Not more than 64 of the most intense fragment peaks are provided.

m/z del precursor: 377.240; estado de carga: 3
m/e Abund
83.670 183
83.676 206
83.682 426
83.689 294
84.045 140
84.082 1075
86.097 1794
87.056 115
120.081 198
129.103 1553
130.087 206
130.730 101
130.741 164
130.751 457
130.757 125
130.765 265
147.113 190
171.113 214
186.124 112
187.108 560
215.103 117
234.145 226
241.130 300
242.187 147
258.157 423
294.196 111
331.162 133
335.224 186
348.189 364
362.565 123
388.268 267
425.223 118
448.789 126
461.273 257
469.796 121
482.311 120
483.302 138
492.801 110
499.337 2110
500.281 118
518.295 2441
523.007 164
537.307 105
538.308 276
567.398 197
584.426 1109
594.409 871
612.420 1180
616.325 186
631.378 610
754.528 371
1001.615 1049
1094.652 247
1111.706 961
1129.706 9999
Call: TRIKIGLNSK
Reliability: high
Modified residues: none
Monoisotopic mass: 1128.6979 Da
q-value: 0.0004
Protein: Pre-mRNA-processing-splicing factor 8 (PRPF8, Q6P2Q9)
Residues: 1297-1306
Neutral mass: 1128.698 Da
Order not fixed by the main ion series: T1-R2
Assigned peaks: 147.11 y1 | 234.15 y2 | 348.19 y3 | 461.27 y4 | 518.30 y5 | 631.38 y6 | 258.16 b2 | 186.12 b3^2 | 499.34 b4 | 612.42 b5 | 335.22 b6^2 | 448.79 b8^2 | 129.10 y1-18 | 130.09 y1-17 | 331.16 y3-17 | 500.28 y5-18 | 241.13 b2-17 | 482.31 b4-17 | 594.41 b5-18 | 483.30 b9-18^2 | 584.43 a5 | 1129.71 prec | 84.08 immonium K-17 | 86.10 immonium L/I | 87.06 immonium N

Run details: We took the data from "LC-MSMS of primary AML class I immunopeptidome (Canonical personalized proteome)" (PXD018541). The origin of the sample is Homo sapiens. Sample conditions: material: xenograft tumor from NSG mouse; clinical group: acute myeloid leukemia; extract: MHC class I peptides. Which protease was used? None; the peptides were measured undigested. Instrument used: Q Exactive HF.